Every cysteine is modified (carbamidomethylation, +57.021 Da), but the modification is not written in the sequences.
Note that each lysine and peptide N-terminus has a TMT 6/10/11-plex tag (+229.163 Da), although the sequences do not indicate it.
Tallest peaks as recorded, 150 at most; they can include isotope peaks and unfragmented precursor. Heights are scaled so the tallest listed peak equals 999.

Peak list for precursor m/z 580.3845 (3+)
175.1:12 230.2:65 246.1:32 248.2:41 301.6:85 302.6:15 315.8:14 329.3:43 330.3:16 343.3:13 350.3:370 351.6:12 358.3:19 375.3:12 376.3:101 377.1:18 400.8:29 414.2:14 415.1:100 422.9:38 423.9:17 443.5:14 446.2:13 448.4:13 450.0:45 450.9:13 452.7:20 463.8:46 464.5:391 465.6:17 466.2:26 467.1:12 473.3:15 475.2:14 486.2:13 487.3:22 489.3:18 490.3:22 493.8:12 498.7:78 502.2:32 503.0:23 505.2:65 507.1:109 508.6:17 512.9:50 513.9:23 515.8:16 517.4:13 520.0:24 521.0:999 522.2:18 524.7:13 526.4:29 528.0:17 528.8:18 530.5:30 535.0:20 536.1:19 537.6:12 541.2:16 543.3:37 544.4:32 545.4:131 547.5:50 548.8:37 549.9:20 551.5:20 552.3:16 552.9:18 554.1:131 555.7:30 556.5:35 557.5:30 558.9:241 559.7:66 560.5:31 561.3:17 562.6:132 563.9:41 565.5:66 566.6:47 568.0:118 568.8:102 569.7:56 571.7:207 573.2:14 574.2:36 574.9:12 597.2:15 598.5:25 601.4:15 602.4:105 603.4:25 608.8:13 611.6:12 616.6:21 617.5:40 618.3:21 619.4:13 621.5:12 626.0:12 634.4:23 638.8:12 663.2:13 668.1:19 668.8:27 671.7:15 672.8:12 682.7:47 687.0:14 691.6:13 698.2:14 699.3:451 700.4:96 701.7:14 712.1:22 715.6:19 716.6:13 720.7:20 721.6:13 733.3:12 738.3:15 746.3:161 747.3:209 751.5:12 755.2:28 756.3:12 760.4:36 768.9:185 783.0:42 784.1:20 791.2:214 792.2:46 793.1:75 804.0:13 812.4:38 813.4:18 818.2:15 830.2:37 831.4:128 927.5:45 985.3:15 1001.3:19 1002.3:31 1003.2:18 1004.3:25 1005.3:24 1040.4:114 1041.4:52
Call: KAGLVIPPEK
Confidence in the match: 0.99
Molecular formula: C73[13C]12H146N15[15N]3O19
Precursor mass error: -0.5 ppm
Share of listed intensity explained: 40%
Backbone bonds with an ion: 6 of 9
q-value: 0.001
Source protein: Large ribosomal subunit protein mL45 (MRPL45, Q9BRJ2)
Protein's organism: Homo sapiens
Assigned peaks:
376.3: y1
505.2: y2
602.4: y3
301.6: y3++
699.3: y4
350.3: y4++
812.4: y5
415.1: b4++
927.5: b5
464.5: b5++
1040.4: b6
521.0: b6++
487.3: y2-H2O
568.0: y9-H2O++
377.1: y1 iso1
603.4: y3 iso1
700.4: y4 iso1
813.4: y5 iso1
1041.4: b6 iso1

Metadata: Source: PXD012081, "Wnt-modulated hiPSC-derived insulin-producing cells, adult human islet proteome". Taxon: Homo sapiens. The sample: run type: fraction series; material: hiPSC-derived pancreatic endocrine cells and adult pancreatic islets (mixed in TMT pool); extract: basic pH reversed-phase peptide fraction. The proteins were cleaved with trypsin. Instrument: Orbitrap Fusion; fragmentation: CID. Fragments were measured at unit resolution, so match them within 0.5 m/z.